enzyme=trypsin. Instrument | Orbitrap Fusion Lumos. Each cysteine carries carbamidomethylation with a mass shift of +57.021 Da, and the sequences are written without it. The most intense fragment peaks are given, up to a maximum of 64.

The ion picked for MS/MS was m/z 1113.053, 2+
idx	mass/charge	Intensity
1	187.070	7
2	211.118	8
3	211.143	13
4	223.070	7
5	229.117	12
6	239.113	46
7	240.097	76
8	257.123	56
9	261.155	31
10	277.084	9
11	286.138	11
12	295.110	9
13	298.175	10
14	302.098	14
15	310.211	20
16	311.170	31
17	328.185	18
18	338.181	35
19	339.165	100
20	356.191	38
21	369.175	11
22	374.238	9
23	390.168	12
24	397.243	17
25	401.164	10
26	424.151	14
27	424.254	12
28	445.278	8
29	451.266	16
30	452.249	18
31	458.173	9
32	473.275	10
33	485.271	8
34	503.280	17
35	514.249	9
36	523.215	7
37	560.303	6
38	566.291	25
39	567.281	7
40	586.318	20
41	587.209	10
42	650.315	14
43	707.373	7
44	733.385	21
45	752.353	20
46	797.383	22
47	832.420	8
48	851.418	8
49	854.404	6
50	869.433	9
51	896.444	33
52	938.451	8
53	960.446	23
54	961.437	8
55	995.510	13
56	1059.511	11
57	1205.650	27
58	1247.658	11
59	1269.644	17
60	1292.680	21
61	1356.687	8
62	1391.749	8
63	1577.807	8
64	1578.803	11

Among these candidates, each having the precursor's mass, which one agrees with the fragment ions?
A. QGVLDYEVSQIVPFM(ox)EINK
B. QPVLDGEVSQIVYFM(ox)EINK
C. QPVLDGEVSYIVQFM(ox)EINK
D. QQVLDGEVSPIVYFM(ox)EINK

D, namely QQVLDGEVSPIVYFM(ox)EINK.

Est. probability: 99%
Assignments: b3-NH3 339.165, b2-NH3 240.097, b2 257.123, b2-H2O 239.113, b3 356.191, b3-H2O 338.181, y7-CH4SO 896.444, y2 261.155, y10-CH4SO 1205.650, b5-H2O 566.291, y7 960.446, y6 797.383, y6-CH4SO 733.385, y11-CH4SO 1292.680, y5-CH4SO 586.318, PIV internal 310.211, b7-H2O 752.353, b4-NH3 452.249, VLD internal 328.185, VSPI internal 397.243, y4 503.280, y10 1269.644, b4-H2O 451.266, FM(ox)E internal 424.151, DGE internal 302.098, y5 650.315, PI internal 211.143, y8-CH4SO 995.510, M(ox)EI internal 390.168, LD internal 229.117, y14-CH4SO isotope 1578.803, LDG internal 286.138, b12-H2O 1247.658, y8 1059.511, SPI internal 298.175, DGEV internal 401.164, PIVY internal 473.275, y3 374.238, FM(ox) internal 295.110, M(ox)E internal 277.084, b8 869.433, YFM(ox) internal 458.173, b8-H2O 851.418, b9-H2O 938.451, y12-CH4SO 1391.749, y4-H2O 485.271, y11 1356.687, y14-CH4SO 1577.807, b5-NH3 567.281, GE internal 187.070